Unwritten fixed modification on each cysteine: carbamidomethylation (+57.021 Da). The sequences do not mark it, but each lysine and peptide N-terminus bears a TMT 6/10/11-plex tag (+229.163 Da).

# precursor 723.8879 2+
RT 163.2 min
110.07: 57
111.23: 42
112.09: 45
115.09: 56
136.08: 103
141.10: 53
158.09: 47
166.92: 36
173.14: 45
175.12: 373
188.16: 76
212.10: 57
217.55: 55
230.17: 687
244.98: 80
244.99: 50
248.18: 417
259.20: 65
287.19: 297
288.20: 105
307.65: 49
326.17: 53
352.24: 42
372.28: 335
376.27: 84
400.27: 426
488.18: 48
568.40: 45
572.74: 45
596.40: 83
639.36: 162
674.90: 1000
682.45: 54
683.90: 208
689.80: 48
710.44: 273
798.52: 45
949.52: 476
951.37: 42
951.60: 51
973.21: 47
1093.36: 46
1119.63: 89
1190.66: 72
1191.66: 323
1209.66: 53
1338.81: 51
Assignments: 175.12: y1, 288.20: y2, 287.19: b1, 400.27: b2, 596.40: b4, 710.44: b5, 158.09: y1-17, 639.36: y7-98, 949.52: y10-98, 259.20: a1, 372.28: a2, 568.40: a4, 682.45: a5, 674.90: precursor-98(2+), 212.10: internal NP, 112.09: immonium R-17, 230.17: intact tag
First choice: GLPVNPGGGT[Phospho]LR
Confidence: confident
Mods: phosphorylation on T10
Molecular formula: C57[13C]4H105N17[15N]O20P
Calculated monoisotopic mass: 1445.7595 Da
Mass error: +1.2 ppm
Explained intensity: 65%
Bond coverage: 6 of 11
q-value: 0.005
Order not fixed by the main ion series: P3-V4, P6-T10

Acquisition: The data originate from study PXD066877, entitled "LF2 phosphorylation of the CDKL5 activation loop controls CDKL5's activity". In terms of species, the sample is from Chlamydomonas reinhardtii. Sample conditions: method: TMT 6-plex, Q Exactive Plus. Enzyme used for proteolysis: trypsin. The method of fragmentation was HCD.